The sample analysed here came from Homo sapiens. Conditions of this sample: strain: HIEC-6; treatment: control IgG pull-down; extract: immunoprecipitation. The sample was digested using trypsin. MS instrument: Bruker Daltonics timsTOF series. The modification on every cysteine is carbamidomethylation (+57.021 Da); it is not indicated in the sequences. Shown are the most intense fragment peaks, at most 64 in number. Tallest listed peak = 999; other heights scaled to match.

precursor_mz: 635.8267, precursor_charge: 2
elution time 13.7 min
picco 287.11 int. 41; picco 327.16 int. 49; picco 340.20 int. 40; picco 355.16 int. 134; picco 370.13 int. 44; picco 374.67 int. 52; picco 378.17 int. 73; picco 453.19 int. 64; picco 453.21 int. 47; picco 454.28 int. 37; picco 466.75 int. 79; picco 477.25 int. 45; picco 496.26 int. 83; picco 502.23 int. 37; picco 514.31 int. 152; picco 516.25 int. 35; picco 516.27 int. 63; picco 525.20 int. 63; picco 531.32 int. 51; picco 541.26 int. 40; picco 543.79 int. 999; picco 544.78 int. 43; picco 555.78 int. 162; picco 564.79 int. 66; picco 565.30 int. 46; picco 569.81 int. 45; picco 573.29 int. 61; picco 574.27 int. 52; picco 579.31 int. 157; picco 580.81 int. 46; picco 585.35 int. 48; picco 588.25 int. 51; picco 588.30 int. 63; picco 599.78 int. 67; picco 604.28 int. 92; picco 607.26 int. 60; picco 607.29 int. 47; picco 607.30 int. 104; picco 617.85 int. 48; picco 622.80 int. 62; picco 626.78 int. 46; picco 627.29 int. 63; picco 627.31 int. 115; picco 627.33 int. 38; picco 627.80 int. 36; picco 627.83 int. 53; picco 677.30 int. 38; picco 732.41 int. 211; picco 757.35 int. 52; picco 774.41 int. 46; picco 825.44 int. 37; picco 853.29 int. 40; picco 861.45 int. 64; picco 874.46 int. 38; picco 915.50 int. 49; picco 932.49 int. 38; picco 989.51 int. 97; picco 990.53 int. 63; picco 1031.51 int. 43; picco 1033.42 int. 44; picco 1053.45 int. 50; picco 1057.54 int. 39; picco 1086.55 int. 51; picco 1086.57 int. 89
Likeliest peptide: [Acetyl]-AAPGAEFAPNKR
Probability correct: 0.85
Could also be: other 0.15
PTMs: acetylation on the N-terminus
Monoisotopic mass: 1269.6466 Da
Mass error: -6.1 ppm
Intensity explained: 46%
Bonds covered: 8 of 11
Taxon: Homo sapiens
Peak identities:
mz,ion
543.79,y10++
732.41,y6
579.31,y11++
514.31,y4
355.16,PGAE internal
627.31,prec-NH3++
989.51,y9
1086.57,y10
466.75,y8++
861.45,y7
757.35,b8
585.35,y5
340.20,PNK internal
932.49,y8
502.23,PGAEF internal